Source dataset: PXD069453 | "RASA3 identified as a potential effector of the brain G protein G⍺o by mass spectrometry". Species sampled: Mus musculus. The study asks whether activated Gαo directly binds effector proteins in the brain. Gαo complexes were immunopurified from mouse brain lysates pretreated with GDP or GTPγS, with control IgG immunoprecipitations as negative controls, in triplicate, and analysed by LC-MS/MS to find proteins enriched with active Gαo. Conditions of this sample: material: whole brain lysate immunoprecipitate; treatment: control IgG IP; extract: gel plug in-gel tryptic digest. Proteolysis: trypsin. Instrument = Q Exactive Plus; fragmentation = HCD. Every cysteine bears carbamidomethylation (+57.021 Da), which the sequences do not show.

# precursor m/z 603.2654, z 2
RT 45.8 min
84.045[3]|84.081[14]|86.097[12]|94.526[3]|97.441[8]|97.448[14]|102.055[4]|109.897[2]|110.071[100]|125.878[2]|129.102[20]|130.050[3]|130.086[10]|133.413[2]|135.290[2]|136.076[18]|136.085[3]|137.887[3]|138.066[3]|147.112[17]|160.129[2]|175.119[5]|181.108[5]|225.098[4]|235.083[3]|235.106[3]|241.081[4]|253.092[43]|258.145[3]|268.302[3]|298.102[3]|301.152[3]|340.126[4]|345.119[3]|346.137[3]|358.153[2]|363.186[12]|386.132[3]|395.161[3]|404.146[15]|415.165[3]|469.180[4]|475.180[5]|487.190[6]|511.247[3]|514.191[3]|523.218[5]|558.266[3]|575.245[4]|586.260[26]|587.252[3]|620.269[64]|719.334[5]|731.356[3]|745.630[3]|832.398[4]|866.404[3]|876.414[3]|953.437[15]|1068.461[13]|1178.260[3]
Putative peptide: HDSFVPCSEK (99%)
Modified residues: only the fixed ones
Chemical formula: C51H76N14O18S
Precursor error: -1.7 ppm
Bond coverage: 8 of 9
Protein's organism: Mus musculus
Observed mass: 1204.516 Da
Marked peaks:
84.045[3] [Imm-E-H2O]|84.081[14] [Imm-K-NH3]|86.097[12] [unassigned]|94.526[3] [unassigned]|97.441[8] [unassigned]|97.448[14] [unassigned]|102.055[4] [Imm-E]|109.897[2] [unassigned]|110.071[100] [Imm-H]|125.878[2] [unassigned]|129.102[20] [y1-H2O]|130.050[3] [unassigned]|130.086[10] [y1-NH3]|133.413[2] [unassigned]|135.290[2] [unassigned]|136.076[18] [unassigned]|136.085[3] [unassigned]|137.887[3] [unassigned]|138.066[3] [unassigned]|147.112[17] [y1]|160.129[2] [unassigned]|175.119[5] [unassigned]|181.108[5] [unassigned]|225.098[4] [a2]|235.083[3] [b2-H2O]|235.106[3] [internal SF]|241.081[4] [unassigned]|253.092[43] [b2]|258.145[3] [y2-H2O]|268.302[3] [unassigned]|298.102[3] [unassigned]|301.152[3] [unassigned]|340.126[4] [b3]|345.119[3] [internal PCS]|346.137[3] [unassigned]|358.153[2] [unassigned]|363.186[12] [y3]|386.132[3] [unassigned]|395.161[3] [unassigned]|404.146[15] [unassigned]|415.165[3] [unassigned]|469.180[4] [b4-H2O]|475.180[5] [unassigned]|487.190[6] [b4]|511.247[3] [unassigned]|514.191[3] [unassigned]|523.218[5] [y4]|558.266[3] [a5]|575.245[4] [unassigned]|586.260[26] [b5]|587.252[3] [unassigned]|620.269[64] [y5]|719.334[5] [y6]|731.356[3] [unassigned]|745.630[3] [unassigned]|832.398[4] [unassigned]|866.404[3] [y7]|876.414[3] [unassigned]|953.437[15] [y8]|1068.461[13] [y9]|1178.260[3] [unassigned]